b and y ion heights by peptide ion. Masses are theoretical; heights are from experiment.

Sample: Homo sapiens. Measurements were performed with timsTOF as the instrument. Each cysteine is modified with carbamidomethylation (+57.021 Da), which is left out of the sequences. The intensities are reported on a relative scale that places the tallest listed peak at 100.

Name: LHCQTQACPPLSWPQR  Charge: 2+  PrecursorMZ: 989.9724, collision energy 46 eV
MZ 400.23 INT 49 "y3+"
MZ 411.18 INT 18 "b3+"
MZ 586.31 INT 31 "y4+"
MZ 640.29 INT 77 "b5+"
MZ 673.34 INT 78 "y5+"
MZ 839.38 INT 9 "b7+"
MZ 883.48 INT 20 "y7+"
MZ 980.53 INT 43 "y8+"
MZ 999.41 INT 62 "b8+"
MZ 1140.56 INT 100 "y9+"
MZ 1211.60 INT 63 "y10+"
MZ 1339.66 INT 33 "y11+"
MZ 1440.71 INT 26 "y12+"

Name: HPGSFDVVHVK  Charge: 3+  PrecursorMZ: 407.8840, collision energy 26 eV
MZ 147.11 INT 15 "y1+"
MZ 235.12 INT 20 "b2+"
MZ 246.18 INT 6 "y2+"
MZ 291.19 INT 15 "y5++"
MZ 292.14 INT 12 "b3+"
MZ 379.17 INT 64 "b4+"
MZ 383.24 INT 84 "y3+"
MZ 420.21 INT 16 "b8++"
MZ 422.24 INT 20 "y7++"
MZ 482.31 INT 92 "y4+"
MZ 488.74 INT 20 "b9++"
MZ 526.24 INT 48 "b5+"
MZ 542.79 INT 13 "y10++"
MZ 581.38 INT 56 "y5+"
MZ 641.27 INT 100 "b6+"
MZ 696.40 INT 29 "y6+"
MZ 740.34 INT 36 "b7+"
MZ 839.40 INT 2 "b8+"
MZ 843.47 INT 17 "y7+"
MZ 930.50 INT 17 "y8+"
MZ 976.46 INT 14 "b9+"
MZ 987.53 INT 9 "y9+"

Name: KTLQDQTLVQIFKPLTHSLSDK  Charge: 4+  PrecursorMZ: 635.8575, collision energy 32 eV
MZ 499.27 INT 59 "y9++"
MZ 549.29 INT 43 "y5+"
MZ 686.35 INT 46 "y6+"
MZ 693.39 INT 100 "y12++"
MZ 757.42 INT 11 "y13++"
MZ 806.96 INT 34 "y14++"
MZ 815.43 INT 28 "b7+"
MZ 928.51 INT 46 "b8+"
MZ 997.53 INT 36 "y9+"

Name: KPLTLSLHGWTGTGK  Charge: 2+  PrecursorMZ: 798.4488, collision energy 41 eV
MZ 305.18 INT 66 "y3+"
MZ 339.24 INT 66 "b3+"
MZ 362.20 INT 41 "y4+"
MZ 463.25 INT 14 "y5+"
MZ 553.37 INT 64 "b5+"
MZ 649.33 INT 24 "y6+"
MZ 706.35 INT 54 "y7+"
MZ 753.49 INT 100 "b7+"
MZ 843.41 INT 29 "y8+"
MZ 1043.53 INT 74 "y10+"
MZ 1133.65 INT 7 "b10+"
MZ 1156.61 INT 30 "y11+"

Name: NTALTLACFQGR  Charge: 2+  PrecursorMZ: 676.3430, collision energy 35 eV
MZ 216.10 INT 7 "b2+"
MZ 360.20 INT 6 "y3+"
MZ 400.22 INT 35 "b4+"
MZ 501.27 INT 100 "b5+"
MZ 507.27 INT 53 "y4+"
MZ 614.35 INT 61 "b6+"
MZ 667.30 INT 37 "y5+"
MZ 738.34 INT 54 "y6+"
MZ 851.42 INT 29 "y7+"
MZ 952.47 INT 59 "y8+"
MZ 1065.55 INT 63 "y9+"
MZ 1136.59 INT 45 "y10+"

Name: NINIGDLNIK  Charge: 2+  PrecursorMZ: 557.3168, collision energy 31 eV
MZ 260.20 INT 39 "y2+"
MZ 342.18 INT 31 "b3+"
MZ 374.24 INT 40 "y3+"
MZ 487.32 INT 91 "y4+"
MZ 602.35 INT 34 "y5+"
MZ 627.31 INT 26 "b6+"
MZ 659.37 INT 88 "y6+"
MZ 740.39 INT 20 "b7+"
MZ 772.46 INT 100 "y7+"
MZ 854.44 INT 34 "b8+"
MZ 886.50 INT 81 "y8+"
MZ 999.58 INT 13 "y9+"

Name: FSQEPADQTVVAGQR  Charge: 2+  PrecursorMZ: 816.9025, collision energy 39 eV
MZ 363.17 INT 54 "b3+"
MZ 431.24 INT 71 "y4+"
MZ 492.21 INT 100 "b4+"
MZ 530.30 INT 52 "y5+"
MZ 589.26 INT 67 "b5+"
MZ 629.37 INT 63 "y6+"
MZ 660.30 INT 96 "b6+"
MZ 730.42 INT 37 "y7+"
MZ 858.48 INT 81 "y8+"
MZ 903.38 INT 47 "b8+"
MZ 973.51 INT 77 "y9+"
MZ 1004.43 INT 43 "b9+"
MZ 1044.54 INT 37 "y10+"
MZ 1141.60 INT 10 "y11+"
MZ 1398.70 INT 33 "y13+"

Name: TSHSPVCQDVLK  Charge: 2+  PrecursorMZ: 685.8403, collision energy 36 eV
MZ 326.15 INT 47 "b3+"
MZ 359.27 INT 37 "y3+"
MZ 413.18 INT 51 "b4+"
MZ 474.29 INT 34 "y4+"
MZ 602.35 INT 18 "y5+"
MZ 762.38 INT 30 "y6+"
MZ 769.33 INT 31 "b7+"
MZ 897.39 INT 37 "b8+"
MZ 958.50 INT 100 "y8+"
MZ 1045.53 INT 20 "y9+"

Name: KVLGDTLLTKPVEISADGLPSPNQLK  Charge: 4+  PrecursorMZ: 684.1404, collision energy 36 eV
MZ 228.17 INT 42 "b2+"
MZ 341.25 INT 39 "b3+"
MZ 471.29 INT 30 "b9++"
MZ 513.30 INT 7 "b5+"
MZ 583.86 INT 42 "b11++"
MZ 599.35 INT 35 "y5+"
MZ 614.35 INT 53 "b6+"
MZ 670.36 INT 33 "y13++"
MZ 686.38 INT 43 "y6+"
MZ 697.92 INT 71 "b13++"
MZ 727.43 INT 37 "b7+"
MZ 783.44 INT 100 "y7+"
MZ 784.42 INT 48 "y15++"
MZ 840.52 INT 30 "b8+"
MZ 891.01 INT 38 "b17++"
MZ 941.57 INT 28 "b9+"
MZ 953.54 INT 27 "y9+"
MZ 1069.66 INT 33 "b10+"
MZ 1173.65 INT 5 "b23++"

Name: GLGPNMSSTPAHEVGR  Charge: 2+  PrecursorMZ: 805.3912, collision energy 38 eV
MZ 460.25 INT 51 "y4+"
MZ 570.27 INT 56 "b6+"
MZ 597.31 INT 58 "y5+"
MZ 765.40 INT 100 "y7+"
MZ 953.48 INT 31 "y9+"
MZ 1040.51 INT 36 "y10+"
MZ 1285.60 INT 42 "y12+"

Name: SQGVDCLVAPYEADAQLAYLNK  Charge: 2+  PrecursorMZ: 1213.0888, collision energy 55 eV
MZ 487.21 INT 74 "b5+"
MZ 537.30 INT 41 "y4+"
MZ 608.34 INT 100 "y5+"
MZ 647.25 INT 68 "b6+"
MZ 721.42 INT 42 "y6+"
MZ 760.33 INT 35 "b7+"
MZ 849.48 INT 45 "y7+"
MZ 859.40 INT 40 "b8+"
MZ 930.43 INT 53 "b9+"
MZ 1035.55 INT 35 "y9+"
MZ 1106.58 INT 51 "y10+"
MZ 1495.74 INT 19 "y13+"
MZ 1566.78 INT 30 "y14+"

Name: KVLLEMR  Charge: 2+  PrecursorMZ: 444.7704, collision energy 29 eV
MZ 306.16 INT 68 "y2+"
MZ 435.20 INT 74 "y3+"
MZ 548.29 INT 100 "y4+"
MZ 661.37 INT 74 "y5+"
MZ 760.44 INT 71 "y6+"